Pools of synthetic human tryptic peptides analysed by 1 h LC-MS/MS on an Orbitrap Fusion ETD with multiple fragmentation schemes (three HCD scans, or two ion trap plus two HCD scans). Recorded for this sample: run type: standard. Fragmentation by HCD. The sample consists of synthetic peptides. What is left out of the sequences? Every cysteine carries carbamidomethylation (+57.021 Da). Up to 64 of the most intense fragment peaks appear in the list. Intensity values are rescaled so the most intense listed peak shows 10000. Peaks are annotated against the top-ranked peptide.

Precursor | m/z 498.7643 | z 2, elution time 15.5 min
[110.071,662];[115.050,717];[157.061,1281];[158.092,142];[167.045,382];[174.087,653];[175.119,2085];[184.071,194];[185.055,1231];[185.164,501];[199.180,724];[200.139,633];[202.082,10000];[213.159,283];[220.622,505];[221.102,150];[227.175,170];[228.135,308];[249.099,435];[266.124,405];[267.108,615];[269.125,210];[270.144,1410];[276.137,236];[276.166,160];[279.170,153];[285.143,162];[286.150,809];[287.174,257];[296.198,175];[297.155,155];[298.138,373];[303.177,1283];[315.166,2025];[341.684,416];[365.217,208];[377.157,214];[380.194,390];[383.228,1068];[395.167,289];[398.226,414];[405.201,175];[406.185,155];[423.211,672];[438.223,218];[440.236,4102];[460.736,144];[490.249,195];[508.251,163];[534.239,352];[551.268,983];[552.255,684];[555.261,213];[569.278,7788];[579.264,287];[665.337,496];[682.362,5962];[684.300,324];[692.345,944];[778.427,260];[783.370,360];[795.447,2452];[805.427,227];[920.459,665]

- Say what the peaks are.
  202.08 [b2] | 569.28 [y4] | 682.36 [y5] | 440.24 [y3] | 795.45 [y6] | 175.12 [y1] | 315.17 [b3] | 303.18 [y2] | 185.06 [b2-NH3] | 551.27 [y4-H2O] | 286.15 [y2-NH3] | 199.18 [internal LI-CO] | 552.26 [y4-NH3] | 423.21 [y3-NH3] | 110.07 [Imm-H] | 174.09 [a2] | 200.14 [internal NL-CO] | 267.11 [internal EH] | 665.34 [y5-NH3] | 249.10 [internal EH-H2O] | 341.68 [y5^2] | 398.23 [y6^2] | 266.12 [internal HQ] | 380.19 [internal IEH] | 298.14 [b3-NH3] | 228.14 [internal NL] | 395.17 [internal EHQ] | 287.17 [a3] | 276.14 [y4-H2O^2] | 377.16 [internal EHQ-H2O] | 490.25 [p-NH3^2] | 184.07 [b2-H2O] | 227.18 [internal LI] | 508.25 [internal IEHQ] | 285.14 [y4^2] | 297.16 [b3-H2O] | 158.09 [y1-NH3]

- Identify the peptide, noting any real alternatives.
  SNLIEHQR
Probability correct: 99%

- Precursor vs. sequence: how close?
  The calculated value is m/z 498.7647, and the resulting error is -0.8 ppm.

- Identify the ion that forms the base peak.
  m/z 202.082 = b2; the first 2 residues (SN), charge 1+.

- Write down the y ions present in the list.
  y1, y2, y3, y4, y5 and y6.

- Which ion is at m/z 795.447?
  The annotation at m/z 795.447 is y6, which stands for the last 6 residues (LIEHQR), charge 1+.